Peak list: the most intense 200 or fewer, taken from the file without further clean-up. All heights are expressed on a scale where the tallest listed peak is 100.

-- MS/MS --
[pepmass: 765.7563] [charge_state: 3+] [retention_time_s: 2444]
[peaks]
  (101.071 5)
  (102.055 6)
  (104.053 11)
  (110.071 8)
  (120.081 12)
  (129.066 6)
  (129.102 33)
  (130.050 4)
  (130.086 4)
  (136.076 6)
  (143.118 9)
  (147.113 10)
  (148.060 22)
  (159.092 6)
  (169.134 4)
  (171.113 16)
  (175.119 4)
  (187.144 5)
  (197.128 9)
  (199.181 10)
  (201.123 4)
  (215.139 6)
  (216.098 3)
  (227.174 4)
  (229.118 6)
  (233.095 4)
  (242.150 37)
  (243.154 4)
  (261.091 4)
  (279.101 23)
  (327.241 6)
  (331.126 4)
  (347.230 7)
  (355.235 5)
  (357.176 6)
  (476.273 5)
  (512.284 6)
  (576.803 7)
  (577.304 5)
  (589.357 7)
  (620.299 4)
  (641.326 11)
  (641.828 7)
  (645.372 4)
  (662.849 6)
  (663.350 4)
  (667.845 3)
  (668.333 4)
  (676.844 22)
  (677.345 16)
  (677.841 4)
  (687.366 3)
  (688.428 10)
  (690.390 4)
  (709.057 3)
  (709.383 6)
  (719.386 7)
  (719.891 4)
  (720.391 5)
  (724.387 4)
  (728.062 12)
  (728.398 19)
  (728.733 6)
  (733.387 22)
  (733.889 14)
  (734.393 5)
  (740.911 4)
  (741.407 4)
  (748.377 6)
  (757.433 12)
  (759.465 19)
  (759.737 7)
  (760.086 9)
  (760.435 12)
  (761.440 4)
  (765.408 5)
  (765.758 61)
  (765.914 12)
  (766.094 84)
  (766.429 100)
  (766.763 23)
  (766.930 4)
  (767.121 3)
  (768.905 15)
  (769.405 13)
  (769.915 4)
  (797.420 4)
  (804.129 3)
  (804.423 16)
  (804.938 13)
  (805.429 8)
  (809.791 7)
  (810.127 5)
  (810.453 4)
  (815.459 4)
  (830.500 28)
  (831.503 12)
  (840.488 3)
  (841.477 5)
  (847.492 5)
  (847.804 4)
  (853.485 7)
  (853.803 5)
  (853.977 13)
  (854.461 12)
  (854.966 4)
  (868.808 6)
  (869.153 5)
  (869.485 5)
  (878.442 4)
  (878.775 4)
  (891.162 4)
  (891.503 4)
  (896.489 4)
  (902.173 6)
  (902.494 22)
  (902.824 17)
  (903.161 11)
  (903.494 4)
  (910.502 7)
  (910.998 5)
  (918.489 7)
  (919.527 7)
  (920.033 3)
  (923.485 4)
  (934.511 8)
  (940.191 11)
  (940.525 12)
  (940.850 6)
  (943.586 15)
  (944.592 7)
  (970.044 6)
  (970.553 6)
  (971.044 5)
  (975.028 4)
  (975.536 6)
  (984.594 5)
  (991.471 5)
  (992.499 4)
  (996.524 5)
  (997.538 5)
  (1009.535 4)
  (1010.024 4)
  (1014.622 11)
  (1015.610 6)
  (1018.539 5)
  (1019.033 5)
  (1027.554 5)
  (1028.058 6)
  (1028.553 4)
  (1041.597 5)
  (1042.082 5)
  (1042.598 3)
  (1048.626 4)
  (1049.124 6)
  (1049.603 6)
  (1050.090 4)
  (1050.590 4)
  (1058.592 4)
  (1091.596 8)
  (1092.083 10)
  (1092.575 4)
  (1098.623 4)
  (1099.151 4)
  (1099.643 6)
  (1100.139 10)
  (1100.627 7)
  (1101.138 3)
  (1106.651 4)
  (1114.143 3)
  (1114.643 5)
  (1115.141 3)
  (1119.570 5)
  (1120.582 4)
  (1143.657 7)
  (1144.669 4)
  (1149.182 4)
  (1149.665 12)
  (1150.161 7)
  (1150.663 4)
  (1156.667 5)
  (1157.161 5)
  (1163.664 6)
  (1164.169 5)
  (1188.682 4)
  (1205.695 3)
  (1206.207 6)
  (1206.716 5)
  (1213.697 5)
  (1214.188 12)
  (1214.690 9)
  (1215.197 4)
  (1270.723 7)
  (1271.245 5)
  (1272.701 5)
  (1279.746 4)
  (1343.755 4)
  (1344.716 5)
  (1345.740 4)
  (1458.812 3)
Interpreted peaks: 147.113 -> y1 +K; 347.230 -> y3 +SI; 476.273 -> y4 +E; 589.357 -> y5 +L; 688.428 -> y6 +V; 759.465 -> y7 +A; 830.500 -> y8 +A; 943.586 -> y9 +L; 1014.622 -> y10 +A; 1143.657 -> y11 +E; 1272.701 -> y12 +E; 1343.755 -> y13 +A; 740.911 -> y14^2 +H; 919.527 -> y17^2 +TKK; 970.044 -> y18^2 +T; 1027.554 -> y19^2 +D; 709.057 -> y20^3 +A; 1091.596 -> y21^2 +G; 728.062 -> y21^3; 171.113 -> b2 +LG; 242.150 -> b3 +A; 357.176 -> b4 +D; 687.366 -> b7 +TTK; 815.459 -> b8 +K; 512.284 -> b10^2 +HA; 576.803 -> b11^2 +E; 641.326 -> b12^2 +E; 676.844 -> b13^2 +A; 733.387 -> b14^2 +L; 768.905 -> b15^2 +A; 804.423 -> b16^2 +A; 910.502 -> b18^2 +VL; 975.028 -> b19^2 +E; 1018.539 -> b20^2 +S; 129.102 -> y1-H2O; 130.086 -> y1-NH3; 934.511 -> b9-H2O; 667.845 -> b13-H2O^2; 668.333 -> b13-NH3^2; 724.387 -> b14-H2O^2; 1009.535 -> b20-H2O^2; 1010.024 -> b20-NH3^2; 143.118 -> a2; 760.086 -> p-NH3^3; 765.758 -> p^3; 101.071 -> internal GA-CO; 129.066 -> internal GA; 201.123 -> internal SI; 355.235 -> internal LAAV; 102.055 -> E immonium; 110.071 -> H immonium; 243.154 -> b3 isotope; 577.304 -> b11^2 isotope; 641.828 -> b12^2 isotope; 677.345 -> b13^2 isotope; 677.841 -> b13^2 2nd isotope; 728.398 -> y21^3 isotope; 728.733 -> y21^3 2nd isotope; 733.889 -> b14^2 isotope; 734.393 -> b14^2 2nd isotope; 741.407 -> y14^2 isotope; 766.094 -> p^3 isotope; 766.429 -> p^3 2nd isotope; 766.763 -> p^3 3rd isotope; 769.405 -> b15^2 isotope; 831.503 -> y8 isotope; 910.998 -> b18^2 isotope; 920.033 -> y17^2 isotope; 944.592 -> y9 isotope; 970.553 -> y18^2 isotope; 975.536 -> b19^2 isotope; 1019.033 -> b20^2 isotope; 1028.058 -> y19^2 isotope; 1028.553 -> y19^2 2nd isotope; 1144.669 -> y11 isotope
Best hit: LGADTTKKHAEEALAAVLESIK (confidence 99%)
Mods: none | Chemical formula: C100H171N27O34 | Theoretical neutral mass: 2294.2482 Da | Bonds covered: 20 of 21 | Order not fixed by the main ion series: T6-K7

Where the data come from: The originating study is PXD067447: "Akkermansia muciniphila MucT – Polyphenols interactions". The sample comes from Akkermansia muciniphila ATCC BAA-835. The protease used was trypsin. Fragmentation was carried out by HCD, with Orbitrap Exploris 480 as the instrument.